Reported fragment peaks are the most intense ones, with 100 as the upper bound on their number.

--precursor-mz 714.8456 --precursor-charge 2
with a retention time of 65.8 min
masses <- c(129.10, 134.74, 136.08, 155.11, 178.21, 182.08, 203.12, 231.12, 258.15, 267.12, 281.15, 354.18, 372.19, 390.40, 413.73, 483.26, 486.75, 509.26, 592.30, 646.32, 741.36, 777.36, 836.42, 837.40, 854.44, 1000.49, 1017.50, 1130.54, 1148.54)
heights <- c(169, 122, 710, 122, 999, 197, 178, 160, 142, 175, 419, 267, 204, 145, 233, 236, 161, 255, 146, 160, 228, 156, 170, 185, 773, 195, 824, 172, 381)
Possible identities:
1) EK[+114.0429]PSQGIYMVY, very high
Formula: C64H97N15O20S
Monoisotopic mass: 1427.6755 Da
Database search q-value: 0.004
Species: Homo sapiens
Neutral mass: 1427.677 Da
Specificity: one end was not made by the enzyme
Order not fixed by the main ion series: E1-K2, P3-I7
Interpreted peaks: 136.08 = imm Y; 182.08 = y1; 203.12 = internal MV-CO; 231.12 = internal MV; 281.15 = y2; 354.18 = b2-H2O; 372.19 = b2; 483.26 = internal PSQGI; 509.26 = b8^2; 646.32 = internal PSQGIY; 836.42 = b7-H2O; 837.40 = b7-NH3; 854.44 = b7; 1017.50 = b8; 1148.54 = b9

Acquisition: Organism(s): Homo sapiens. Conditions of this sample: strain: HEK293T; material: cells; genotype: mysterin RZ finger mutant (H4509A) overexpression; extract: K-ε-GG ubiquitin remnant peptide enrichment. The protein sample was treated with trypsin for digestion. Instrument and fragmentation method: Orbitrap Fusion Lumos, HCD.